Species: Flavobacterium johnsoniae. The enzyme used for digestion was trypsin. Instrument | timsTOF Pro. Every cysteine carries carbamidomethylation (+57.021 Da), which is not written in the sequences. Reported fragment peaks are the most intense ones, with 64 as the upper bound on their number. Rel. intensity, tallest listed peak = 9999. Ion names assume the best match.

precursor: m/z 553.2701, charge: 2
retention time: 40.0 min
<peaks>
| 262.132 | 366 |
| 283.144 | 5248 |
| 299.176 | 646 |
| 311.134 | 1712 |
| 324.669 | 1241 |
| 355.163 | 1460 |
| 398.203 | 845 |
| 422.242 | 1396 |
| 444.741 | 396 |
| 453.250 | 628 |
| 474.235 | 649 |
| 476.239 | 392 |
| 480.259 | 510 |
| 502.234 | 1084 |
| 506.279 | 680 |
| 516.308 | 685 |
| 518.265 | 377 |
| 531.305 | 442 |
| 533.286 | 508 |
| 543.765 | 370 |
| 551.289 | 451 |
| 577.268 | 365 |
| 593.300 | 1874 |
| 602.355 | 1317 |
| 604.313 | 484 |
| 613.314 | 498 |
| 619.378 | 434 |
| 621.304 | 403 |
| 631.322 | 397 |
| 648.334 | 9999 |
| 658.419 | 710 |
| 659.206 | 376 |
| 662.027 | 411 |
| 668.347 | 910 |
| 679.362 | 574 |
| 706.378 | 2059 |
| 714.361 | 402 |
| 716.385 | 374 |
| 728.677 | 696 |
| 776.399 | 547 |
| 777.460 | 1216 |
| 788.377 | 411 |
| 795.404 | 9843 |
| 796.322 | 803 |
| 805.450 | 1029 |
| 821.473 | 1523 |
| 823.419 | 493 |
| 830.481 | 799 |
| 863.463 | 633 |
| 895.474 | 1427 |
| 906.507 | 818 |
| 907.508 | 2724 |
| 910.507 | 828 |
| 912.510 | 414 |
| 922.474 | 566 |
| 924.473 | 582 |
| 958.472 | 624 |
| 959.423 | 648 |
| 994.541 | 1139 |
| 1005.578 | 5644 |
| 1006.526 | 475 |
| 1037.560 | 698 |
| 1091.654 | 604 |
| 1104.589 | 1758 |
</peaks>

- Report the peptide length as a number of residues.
  A total of 8 residues.

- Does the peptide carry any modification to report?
  None to report.

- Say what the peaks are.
  y3 +QFK at 422.242, y4 +E at 551.289, y5 +P at 648.334, y5++ at 324.669, y6 +F at 795.404, y6++ at 398.203, y7 +Y at 958.472, b2 +FY at 311.134, b7 at 959.423, a2 at 283.144, int PEQ at 355.163

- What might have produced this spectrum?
  FYFPEQFK
How sure: 99%

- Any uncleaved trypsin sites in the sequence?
  Zero.

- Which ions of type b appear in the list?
  b2 and b7.